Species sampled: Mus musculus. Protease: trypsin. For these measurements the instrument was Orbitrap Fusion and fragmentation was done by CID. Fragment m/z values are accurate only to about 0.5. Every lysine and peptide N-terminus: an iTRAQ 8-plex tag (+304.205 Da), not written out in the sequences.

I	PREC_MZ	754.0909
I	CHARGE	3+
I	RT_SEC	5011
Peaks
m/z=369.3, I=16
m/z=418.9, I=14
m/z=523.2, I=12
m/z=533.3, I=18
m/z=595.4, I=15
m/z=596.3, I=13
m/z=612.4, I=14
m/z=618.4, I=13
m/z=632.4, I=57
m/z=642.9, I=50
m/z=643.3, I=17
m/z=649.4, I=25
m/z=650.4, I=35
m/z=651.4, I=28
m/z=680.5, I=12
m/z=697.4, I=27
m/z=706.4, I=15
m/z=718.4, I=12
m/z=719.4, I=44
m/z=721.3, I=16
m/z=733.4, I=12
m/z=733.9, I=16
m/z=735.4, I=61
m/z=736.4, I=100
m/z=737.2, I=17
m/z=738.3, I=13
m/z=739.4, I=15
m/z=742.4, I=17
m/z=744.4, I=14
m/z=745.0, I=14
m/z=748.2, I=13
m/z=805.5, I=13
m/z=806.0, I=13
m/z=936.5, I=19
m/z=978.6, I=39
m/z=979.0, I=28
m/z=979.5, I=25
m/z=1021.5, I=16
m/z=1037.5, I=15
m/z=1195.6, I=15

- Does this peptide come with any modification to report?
  None.

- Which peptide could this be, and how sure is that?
  KVTQGTTSVVQSFNR
Posterior probability: 0.99

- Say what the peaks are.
  523.2: y4; 936.5: y8; 1037.5: y9 +T; 1195.6: y11 +GT; 369.3: b1²⁺ +K; 418.9: b2²⁺ +V; 533.3: b4²⁺ +TQ; 612.4: b6²⁺ +GT; 706.4: b8²⁺ +TS; 805.5: b10²⁺ +VV; 697.4: b8-H2O²⁺; 748.2: p-H2O³⁺

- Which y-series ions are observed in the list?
  y4, y8, y9 and y11.

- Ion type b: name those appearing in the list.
  b1, b2, b4, b6, b8 and b10.

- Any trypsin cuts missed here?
  Count: 1. Location: after K1.

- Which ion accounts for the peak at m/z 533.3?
  The peak at m/z 533.3 is assigned to b4²⁺, which represents the first 4 residues (KVTQ), charge 2+.